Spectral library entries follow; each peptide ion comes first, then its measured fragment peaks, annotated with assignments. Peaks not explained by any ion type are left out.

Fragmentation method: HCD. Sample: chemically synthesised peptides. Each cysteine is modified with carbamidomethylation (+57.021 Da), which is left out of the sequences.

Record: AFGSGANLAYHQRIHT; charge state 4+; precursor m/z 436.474
[110.071:10] [Imm-H]
[117.066:14] [internal GS-CO]
[120.081:100] [Imm-F]
[136.076:7] [Imm-Y]
[145.061:18] [internal GS]
[191.118:98] [a2]
[205.097:7] [internal FG]
[219.113:21] [b2]
[257.124:9] [y2]
[380.208:6] [y9 3+]
[396.217:23] [y6 2+]
[418.223:8] [y10 3+]
[420.186:6] [b5]
[460.911:6] [y12 3+]
[469.238:5] [y7-NH3 2+]
[477.749:37] [y7 2+]
[489.920:15] [y13 3+]
[513.267:82] [y8 2+]
[526.309:5] [y4]
[569.809:36] [y9 2+]
[588.247:5] [b7-NH3]
[605.265:10] [b7]
[617.824:5] [y10-H2O 2+]
[618.320:11] [y10-NH3 2+]
[626.830:50] [y10 2+]
[653.842:7] [y11-NH3 2+]
[654.363:16] [y5]
[662.349:23] [y11 2+]
[682.347:29] [y12-NH3 2+]
[690.860:77] [y12 2+]
[734.378:12] [y13 2+]
[734.869:5] [b14-H2O 2+]
[762.883:15] [y14 2+]
[791.429:9] [y6]
[954.494:6] [y7]
Match probability: 0.99

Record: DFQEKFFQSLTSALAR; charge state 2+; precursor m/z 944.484
[101.071:15] [Imm-Q]
[120.081:7] [Imm-F]
[175.119:15] [y1]
[230.113:3] [internal QE-CO]
[235.107:40] [a2]
[240.098:4] [internal QE-H2O]
[240.134:22] [internal EK-H2O]
[246.156:6] [y2]
[258.108:21] [internal QE]
[258.144:4] [internal EK]
[263.102:22] [b2]
[276.135:7] [internal FQ]
[359.244:5] [y3]
[368.193:8] [internal QEK-H2O]
[373.150:5] [b3-H2O]
[386.202:3] [internal QEK]
[391.161:27] [b3]
[405.214:3] [internal EKF]
[430.277:5] [y4]
[503.180:3] [b4-NH3]
[517.310:10] [y5]
[520.202:18] [b4]
[533.269:3] [internal FQEK]
[618.357:19] [y6]
[648.298:3] [b5]
[684.886:16] [y12 2+]
[731.440:15] [y7]
[749.403:5] [y13 2+]
[767.374:5] [a6]
[777.354:11] [b6-H2O]
[795.367:20] [b6]
[804.427:7] [y14-H2O 2+]
[804.930:9] [y14-H2O 2+ 13C]
[813.436:3] [y14 2+]
[818.473:45] [y8]
[886.968:5] [y15 2+]
[887.469:7] [y15 2+ 13C]
[929.505:8] [y9-NH3]
[935.483:4] [precursor-H2O 2+]
[935.971:9] [precursor-NH3 2+]
[942.428:5] [b7]
[946.529:45] [y9]
[1075.594:2] [y10-H2O]
[1076.581:4] [y10-NH3]
[1093.599:82] [y10]
[1222.664:3] [y11-H2O]
[1223.647:4] [y11-NH3]
[1240.667:100] [y11]
[1368.759:27] [y12]
[1479.795:2] [y13-H2O]
[1480.782:3] [y13-NH3]
[1497.809:18] [y13]
Match probability: 0.99